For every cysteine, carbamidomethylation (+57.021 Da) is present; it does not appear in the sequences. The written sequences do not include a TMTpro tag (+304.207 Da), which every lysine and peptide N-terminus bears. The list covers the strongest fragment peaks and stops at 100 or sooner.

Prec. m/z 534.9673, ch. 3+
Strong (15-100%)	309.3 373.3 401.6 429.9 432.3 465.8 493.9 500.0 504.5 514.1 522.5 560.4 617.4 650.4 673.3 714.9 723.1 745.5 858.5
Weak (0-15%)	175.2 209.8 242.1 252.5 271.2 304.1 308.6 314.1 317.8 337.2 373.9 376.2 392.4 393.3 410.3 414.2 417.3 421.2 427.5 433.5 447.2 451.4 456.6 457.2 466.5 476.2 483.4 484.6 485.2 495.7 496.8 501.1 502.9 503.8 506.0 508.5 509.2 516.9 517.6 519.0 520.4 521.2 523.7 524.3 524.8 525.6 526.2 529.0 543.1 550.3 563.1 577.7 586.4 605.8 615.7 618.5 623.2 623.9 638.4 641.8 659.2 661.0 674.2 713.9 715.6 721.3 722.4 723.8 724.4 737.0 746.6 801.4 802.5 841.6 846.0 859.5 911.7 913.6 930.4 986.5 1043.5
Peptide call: AQLQGQLQQER (confidence 99%)
Cleavages seen: 10 of 10 | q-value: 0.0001 | Observed mass: 1601.880 Da | Order taken from the database: none
Labelled peaks: y1 175.2; y2 304.1; b3(2+) 309.3; b4(2+) 373.3; b1 376.2; y6(2+) or b5(2+) 401.6; y7(2+) 429.9; y3 432.3; y3 iso1 433.5; b6(2+) 465.8; y8(2+) 493.9; b2 504.5; b7(2+) 522.5; y4 560.4; b8(2+) 586.4; b3 617.4; b3 iso1 618.5; b9(2+) 650.4; y5 673.3; y5 iso1 674.2; b10(2+) 714.9; b4 745.5; b4 iso1 746.6; y6 801.4; b5 802.5; y7 858.5; y7 iso1 859.5; b6 930.4; y8 986.5

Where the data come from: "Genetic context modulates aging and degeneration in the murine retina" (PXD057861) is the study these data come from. Sample from Mus musculus. The sample: material: retina; mixed conditions: nine mouse strains at 4, 12 and 18 months, both sexes, plus pooled carrier channel. Protease for the digest: trypsin. Instrument and fragmentation method: Orbitrap Eclipse, CID. Fragment masses are of low resolution, good to about 0.5 m/z.